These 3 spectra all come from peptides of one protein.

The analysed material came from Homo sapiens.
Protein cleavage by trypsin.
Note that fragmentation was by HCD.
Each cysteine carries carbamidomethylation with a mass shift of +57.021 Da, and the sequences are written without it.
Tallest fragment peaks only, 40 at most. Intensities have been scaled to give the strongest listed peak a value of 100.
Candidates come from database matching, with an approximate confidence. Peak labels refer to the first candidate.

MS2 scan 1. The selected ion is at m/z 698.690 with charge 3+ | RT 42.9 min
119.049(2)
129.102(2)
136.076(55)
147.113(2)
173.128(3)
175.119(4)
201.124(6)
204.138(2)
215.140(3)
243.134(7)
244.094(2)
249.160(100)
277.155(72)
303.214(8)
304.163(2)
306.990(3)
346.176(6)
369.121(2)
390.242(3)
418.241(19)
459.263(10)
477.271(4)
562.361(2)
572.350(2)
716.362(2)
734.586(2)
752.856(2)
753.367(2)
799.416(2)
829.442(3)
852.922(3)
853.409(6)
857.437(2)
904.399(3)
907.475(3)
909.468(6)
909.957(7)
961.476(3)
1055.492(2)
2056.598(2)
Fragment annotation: 249.160 = a2; 277.155 = b2; 136.076 = Y immonium; 418.241 = y3; 459.263 = b4-H2O; 303.214 = y2; 243.134 = int(LE); 201.124 = int(LS); 477.271 = b4; 961.476 = y8; 852.922 = y14++; 215.140 = int(LE-CO); 173.128 = int(LS-CO); 390.242 = b3; 572.350 = b5-H2O; 752.856 = y12++; 147.113 = y1; 129.102 = y1-H2O
Peptide: YLLSLEEERPALM[Oxidation]DDRK
Match probability: 0.99

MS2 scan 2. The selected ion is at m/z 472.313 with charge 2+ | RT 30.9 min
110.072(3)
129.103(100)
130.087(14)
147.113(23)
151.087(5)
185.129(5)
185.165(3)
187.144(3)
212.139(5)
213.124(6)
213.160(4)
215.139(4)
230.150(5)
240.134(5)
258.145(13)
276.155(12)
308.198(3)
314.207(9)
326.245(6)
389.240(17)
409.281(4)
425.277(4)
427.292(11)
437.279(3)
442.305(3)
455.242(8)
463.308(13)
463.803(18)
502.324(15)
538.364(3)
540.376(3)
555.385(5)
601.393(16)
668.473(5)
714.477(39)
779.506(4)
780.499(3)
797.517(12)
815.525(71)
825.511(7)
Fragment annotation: 129.103 = y1-H2O; 815.525 = y7; 714.477 = y6; 147.113 = y1; 463.803 = prec-NH3++; 389.240 = y3; 601.393 = y5; 502.324 = y4; 130.087 = y1-NH3; 258.145 = y2-H2O; 463.308 = prec-H2O++; 276.155 = y2; 797.517 = b7; 427.292 = int(TLVI); 314.207 = int(TLV); 213.124 = b2-NH3; 326.245 = int(LVI); 230.150 = b2; 212.139 = b2-H2O; 555.385 = b5; 668.473 = b6; 215.139 = int(TL); 213.160 = int(LV); 779.506 = b7-H2O; 425.277 = b4-NH3; 187.144 = int(TL-CO); 538.364 = b5-NH3; 442.305 = b4; 185.165 = int(LV-CO)
Peptide: KTLVIIEK
Match probability: 0.99

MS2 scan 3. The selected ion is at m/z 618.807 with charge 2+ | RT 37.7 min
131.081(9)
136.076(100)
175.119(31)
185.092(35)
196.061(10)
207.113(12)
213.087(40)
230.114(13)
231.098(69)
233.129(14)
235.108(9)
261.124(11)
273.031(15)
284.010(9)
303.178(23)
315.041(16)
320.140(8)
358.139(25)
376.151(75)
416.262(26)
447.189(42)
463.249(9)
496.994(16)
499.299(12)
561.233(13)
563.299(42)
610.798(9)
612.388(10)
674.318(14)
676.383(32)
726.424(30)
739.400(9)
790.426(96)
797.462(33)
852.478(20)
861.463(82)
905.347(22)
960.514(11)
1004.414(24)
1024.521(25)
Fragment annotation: 136.076 = Y immonium; 790.426 = y6; 861.463 = y7; 376.151 = b3; 447.189 = b4; 563.299 = y4; 213.087 = b2; 185.092 = a2; 797.462 = y7-CH4SO; 676.383 = y5; 175.119 = y1; 726.424 = y6-CH4SO; 416.262 = y3; 1024.521 = y8; 358.139 = b3-H2O; 303.178 = y2; 674.318 = b6; 233.129 = int(PY-CO); 561.233 = b5; 499.299 = y4-CH4SO; 207.113 = int(YA-CO); 261.124 = int(PY); 612.388 = y5-CH4SO; 235.108 = int(YA)
Peptide: DPYANLM[Oxidation]LQR
Match probability: 0.99

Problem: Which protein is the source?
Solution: Protein PAT1 homolog 1 (PATL1, Q86TB9).

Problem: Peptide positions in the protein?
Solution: DPYANLMLQR (399-408), KTLVIIEK (521-528), YLLSLEEERPALMDDRK (543-559).

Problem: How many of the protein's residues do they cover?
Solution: 5% of the protein: 35 of 770 residues.